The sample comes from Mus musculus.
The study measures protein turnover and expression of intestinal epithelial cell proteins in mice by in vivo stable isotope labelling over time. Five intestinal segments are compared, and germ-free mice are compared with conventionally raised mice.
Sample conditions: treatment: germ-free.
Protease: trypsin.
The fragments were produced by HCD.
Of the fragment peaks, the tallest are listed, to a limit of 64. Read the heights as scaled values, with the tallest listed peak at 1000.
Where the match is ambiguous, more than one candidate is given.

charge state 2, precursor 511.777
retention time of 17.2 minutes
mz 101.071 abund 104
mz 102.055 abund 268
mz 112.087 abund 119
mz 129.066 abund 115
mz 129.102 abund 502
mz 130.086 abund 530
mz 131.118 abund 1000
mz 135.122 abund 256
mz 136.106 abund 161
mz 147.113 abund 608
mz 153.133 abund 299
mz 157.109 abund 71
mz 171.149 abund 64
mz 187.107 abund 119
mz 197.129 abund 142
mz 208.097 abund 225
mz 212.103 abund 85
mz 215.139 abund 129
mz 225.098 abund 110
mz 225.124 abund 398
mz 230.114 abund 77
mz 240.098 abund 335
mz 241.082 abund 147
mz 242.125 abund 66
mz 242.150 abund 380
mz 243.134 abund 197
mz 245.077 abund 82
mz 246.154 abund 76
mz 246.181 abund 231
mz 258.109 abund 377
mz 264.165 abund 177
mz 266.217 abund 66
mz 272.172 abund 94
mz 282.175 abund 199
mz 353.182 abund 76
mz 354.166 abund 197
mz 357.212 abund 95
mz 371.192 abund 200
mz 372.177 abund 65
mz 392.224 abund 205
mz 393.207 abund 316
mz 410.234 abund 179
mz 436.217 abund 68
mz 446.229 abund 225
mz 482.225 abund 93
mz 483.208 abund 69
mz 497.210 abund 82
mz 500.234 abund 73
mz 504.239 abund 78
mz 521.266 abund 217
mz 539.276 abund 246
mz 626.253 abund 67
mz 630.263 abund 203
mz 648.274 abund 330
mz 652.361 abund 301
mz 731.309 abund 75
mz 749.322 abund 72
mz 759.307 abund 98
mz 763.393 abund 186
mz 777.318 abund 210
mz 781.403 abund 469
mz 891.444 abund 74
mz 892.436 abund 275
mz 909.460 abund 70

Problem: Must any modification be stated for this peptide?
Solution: Yes, this peptide has a heavy SILAC label on K8.

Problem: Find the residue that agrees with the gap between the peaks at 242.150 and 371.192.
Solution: The difference is 129.042, which corresponds to glutamate (E), residue mass 129.043.

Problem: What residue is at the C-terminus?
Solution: K, that is, lysine.

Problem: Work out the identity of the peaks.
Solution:
| m/z | ion |
|---|---|
| 781.403 | y(6) |
| 225.124 | b(2)-NH3 |
| 242.150 | b(2) |
| 393.207 | y(3)-NH3 |
| 652.361 | y(5) |
| 153.133 | y(1) |
| 892.436 | y(7)-NH3 |
| 102.055 | imm(E) |
| 135.122 | y(1)-H2O |
| 539.276 | y(4) |
| 446.229 | y(7)-H2O++ |
| 521.266 | y(4)-H2O |
| 392.224 | y(3)-H2O |
| 371.192 | b(3) |
| 282.175 | y(2) |
| 354.166 | b(3)-NH3 |
| 763.393 | y(6)-H2O |
| 410.234 | y(3) |
| 264.165 | y(2)-H2O |
| 136.106 | y(1)-NH3 |
| 101.071 | imm(Q) |
| 353.182 | b(3)-H2O |
| 891.444 | y(7)-H2O |
| 500.234 | int. QELE |
| 909.460 | y(7) |
| 372.177 | int. ELE |

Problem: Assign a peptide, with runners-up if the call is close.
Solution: LQELEQEK(+6.02)
How sure: 0.99
Next best: -